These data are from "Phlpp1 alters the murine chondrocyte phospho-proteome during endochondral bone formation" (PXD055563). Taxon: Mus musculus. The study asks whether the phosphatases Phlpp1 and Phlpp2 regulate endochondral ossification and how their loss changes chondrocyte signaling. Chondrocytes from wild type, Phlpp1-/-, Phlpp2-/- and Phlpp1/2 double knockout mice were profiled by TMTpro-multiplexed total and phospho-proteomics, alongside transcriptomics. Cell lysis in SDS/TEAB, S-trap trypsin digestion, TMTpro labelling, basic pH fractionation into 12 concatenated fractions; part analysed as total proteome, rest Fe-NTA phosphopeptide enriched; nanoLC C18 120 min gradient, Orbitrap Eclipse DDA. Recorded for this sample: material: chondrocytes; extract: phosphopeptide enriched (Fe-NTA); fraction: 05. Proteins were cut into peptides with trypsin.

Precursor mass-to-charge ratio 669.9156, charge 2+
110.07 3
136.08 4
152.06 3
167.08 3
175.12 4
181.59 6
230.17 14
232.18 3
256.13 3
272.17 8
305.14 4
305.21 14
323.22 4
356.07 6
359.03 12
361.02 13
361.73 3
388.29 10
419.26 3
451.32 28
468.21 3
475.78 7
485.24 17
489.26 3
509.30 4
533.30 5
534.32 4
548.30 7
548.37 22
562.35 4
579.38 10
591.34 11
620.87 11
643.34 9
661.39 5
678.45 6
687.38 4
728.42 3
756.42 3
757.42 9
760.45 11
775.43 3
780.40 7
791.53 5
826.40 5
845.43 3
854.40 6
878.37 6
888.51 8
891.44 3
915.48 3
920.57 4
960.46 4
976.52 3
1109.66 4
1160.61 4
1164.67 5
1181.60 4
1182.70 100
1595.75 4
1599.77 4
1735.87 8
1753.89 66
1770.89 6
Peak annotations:
- y1, 451.32
- y4, 678.45
- y5, 791.53
- b2, 548.30
- b3, 661.39
- b5, 775.43
- b6, 888.51
- b5-H2O, 757.42
- cleaved tag, 305.21
Matches:
  (+304.21)-DQLGGLK(+304.21) | high, 90%
PTMs: a TMTpro tag on the N-terminus and a TMTpro tag on K7 | Formula: C47[13C]14H105N11[15N]4O17 | Calculated monoisotopic mass: 1337.8164 Da | Bond coverage: 4 of 6 | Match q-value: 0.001 | Precursor neutral mass: 1337.817 Da | Order not fixed by the main ion series: D1-Q2